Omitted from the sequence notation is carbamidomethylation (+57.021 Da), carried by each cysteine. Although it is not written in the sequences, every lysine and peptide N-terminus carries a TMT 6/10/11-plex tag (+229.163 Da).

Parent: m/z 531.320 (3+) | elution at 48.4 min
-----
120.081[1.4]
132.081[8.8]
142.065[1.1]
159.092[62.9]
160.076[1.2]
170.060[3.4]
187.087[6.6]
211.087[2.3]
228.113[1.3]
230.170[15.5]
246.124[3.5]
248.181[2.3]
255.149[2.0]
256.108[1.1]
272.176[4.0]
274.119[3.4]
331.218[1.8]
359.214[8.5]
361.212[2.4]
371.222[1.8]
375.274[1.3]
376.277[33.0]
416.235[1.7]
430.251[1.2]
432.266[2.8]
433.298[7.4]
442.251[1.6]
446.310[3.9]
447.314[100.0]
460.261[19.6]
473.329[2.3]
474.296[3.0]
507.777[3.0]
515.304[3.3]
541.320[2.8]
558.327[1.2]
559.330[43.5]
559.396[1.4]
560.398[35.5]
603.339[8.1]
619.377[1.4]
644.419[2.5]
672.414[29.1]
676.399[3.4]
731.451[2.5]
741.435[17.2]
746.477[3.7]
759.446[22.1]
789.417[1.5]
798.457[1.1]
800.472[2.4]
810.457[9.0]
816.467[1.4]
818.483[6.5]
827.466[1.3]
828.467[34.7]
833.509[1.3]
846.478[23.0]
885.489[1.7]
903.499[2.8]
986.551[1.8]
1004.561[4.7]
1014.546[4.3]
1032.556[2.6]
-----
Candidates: {"ETVLSSWIAK": 0.99}
Modified residues: only the fixed ones | Elemental formula: C68[13C]8H124N14[15N]2O20 | Calculated mass: 1590.9387 Da | Matched intensity: 82% | Bonds covered: 9 of 9 | Stretches of unproven order: none
Explained peaks:
-----
120.081[1.4] none
132.081[8.8] none
142.065[1.1] none
159.092[62.9] immonium W
160.076[1.2] none
170.060[3.4] none
187.087[6.6] none
211.087[2.3] none
228.113[1.3] none
230.170[15.5] whole tag
246.124[3.5] int. SW-CO
248.181[2.3] none
255.149[2.0] none
256.108[1.1] int. SW-H2O
272.176[4.0] none
274.119[3.4] int. SW
331.218[1.8] a(1)
359.214[8.5] b(1)
361.212[2.4] none
371.222[1.8] none
375.274[1.3] none
376.277[33.0] y(1)
416.235[1.7] none
430.251[1.2] none
432.266[2.8] a(2)
433.298[7.4] none
442.251[1.6] b(2)-H2O
446.310[3.9] none
447.314[100.0] y(2)
460.261[19.6] b(2)
473.329[2.3] none
474.296[3.0] none
507.777[3.0] none
515.304[3.3] none
541.320[2.8] b(3)-H2O
558.327[1.2] none
559.330[43.5] b(3)
559.396[1.4] none
560.398[35.5] y(3)
603.339[8.1] none
619.377[1.4] none
644.419[2.5] a(4)
672.414[29.1] b(4)
676.399[3.4] none
731.451[2.5] a(5)
741.435[17.2] b(5)-H2O
746.477[3.7] y(4)
759.446[22.1] b(5)
789.417[1.5] none
798.457[1.1] none
800.472[2.4] none
810.457[9.0] none
816.467[1.4] none
818.483[6.5] a(6)
827.466[1.3] none
828.467[34.7] b(6)-H2O
833.509[1.3] y(5)
846.478[23.0] b(6)
885.489[1.7] none
903.499[2.8] none
986.551[1.8] none
1004.561[4.7] a(7)
1014.546[4.3] b(7)-H2O
1032.556[2.6] b(7)
-----

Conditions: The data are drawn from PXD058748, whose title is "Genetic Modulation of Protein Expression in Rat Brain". The sample analysed here came from Rattus norvegicus. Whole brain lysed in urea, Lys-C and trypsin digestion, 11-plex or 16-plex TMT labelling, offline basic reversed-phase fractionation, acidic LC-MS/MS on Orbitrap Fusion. Proteins were cut into peptides with trypsin. Fragmentation: HCD; instrument: Orbitrap Fusion.